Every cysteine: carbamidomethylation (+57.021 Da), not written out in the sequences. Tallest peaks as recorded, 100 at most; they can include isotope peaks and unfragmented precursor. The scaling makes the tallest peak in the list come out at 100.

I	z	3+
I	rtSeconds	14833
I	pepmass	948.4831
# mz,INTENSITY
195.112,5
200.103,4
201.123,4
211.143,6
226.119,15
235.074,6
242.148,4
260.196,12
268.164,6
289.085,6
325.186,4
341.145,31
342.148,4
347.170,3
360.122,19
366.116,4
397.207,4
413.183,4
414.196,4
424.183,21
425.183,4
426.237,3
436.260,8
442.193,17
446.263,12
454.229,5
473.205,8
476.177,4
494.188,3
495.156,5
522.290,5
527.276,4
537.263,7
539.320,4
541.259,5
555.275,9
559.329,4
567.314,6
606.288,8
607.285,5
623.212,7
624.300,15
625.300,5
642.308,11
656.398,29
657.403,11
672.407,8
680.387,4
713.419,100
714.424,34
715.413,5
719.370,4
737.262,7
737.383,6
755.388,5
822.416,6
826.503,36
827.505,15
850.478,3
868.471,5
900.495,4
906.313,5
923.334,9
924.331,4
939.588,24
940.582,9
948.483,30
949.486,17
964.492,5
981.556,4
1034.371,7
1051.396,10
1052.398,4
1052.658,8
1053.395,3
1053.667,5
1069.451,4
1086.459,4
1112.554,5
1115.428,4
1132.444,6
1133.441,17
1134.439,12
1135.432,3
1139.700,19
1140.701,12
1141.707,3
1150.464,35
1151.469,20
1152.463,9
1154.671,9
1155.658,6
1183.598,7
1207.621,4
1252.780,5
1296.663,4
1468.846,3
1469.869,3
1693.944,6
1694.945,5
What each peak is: 201.123 int LS, 211.143 int PL, 226.119 int PQ, 235.074 b2, 260.196 y2, 268.164 int LGP, 325.186 int QVP, 341.145 int PQD, 342.148 int PQD M+1, 366.116 b3, 397.207 int PLGE, 442.193 int PQDT, 446.263 y4, 476.177 int SMEQ, 495.156 b4, 555.275 int PQDTL, 623.212 b5, 642.308 int PQDTLS, 656.398 y6, 657.403 y6 M+1, 713.419 y7, 714.424 y7 M+1, 737.262 b6, 826.503 y8, 827.505 y8 M+1, 906.313 b7-NH3, 923.334 b7, 924.331 b7 M+1, 939.588 y9, 948.483 prec^3, 1034.371 b8-NH3, 1051.396 b8, 1052.398 b8 M+1, 1052.658 y10, 1053.395 b8 M+2, 1053.667 y10 M+1, 1086.459 b9-CH4SO, 1132.444 b9-H2O, 1133.441 b9-NH3, 1134.439 b9-NH3 M+1, 1139.700 y11, 1140.701 y11 M+1, 1141.707 y11 M+2, 1150.464 b9, 1151.469 b9 M+1, 1152.463 b9 M+2, 1252.780 y12, 1296.663 y23-NH3^2, 1468.846 y14
Proposed peptide: M[Oxidation]SMEQNWQVPQDTLSLLLGPLGELK, 0.85; MSM[Oxidation]EQNWQVPQDTLSLLLGPLGELK, 0.10
Same sequence; the site is what is uncertain.
Modified residues: oxidation on M1
Molecular formula: C125H203N31O40S2
Calculated monoisotopic mass: 2842.4245 Da
Error: +1.0 ppm
Intensity explained: 68%
Bond coverage: 18 of 24
Protein match: Tumor necrosis factor alpha-induced protein 2 (TNFAIP2, Q03169)
Observed mass: 2842.427 Da

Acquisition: The material is from Homo sapiens. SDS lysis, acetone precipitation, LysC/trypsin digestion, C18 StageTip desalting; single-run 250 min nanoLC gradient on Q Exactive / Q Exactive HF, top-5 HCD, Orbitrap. Sample conditions: material: cell line; strain: OVKATE. Peptides were generated by digestion with trypsin. Fragmentation method: HCD.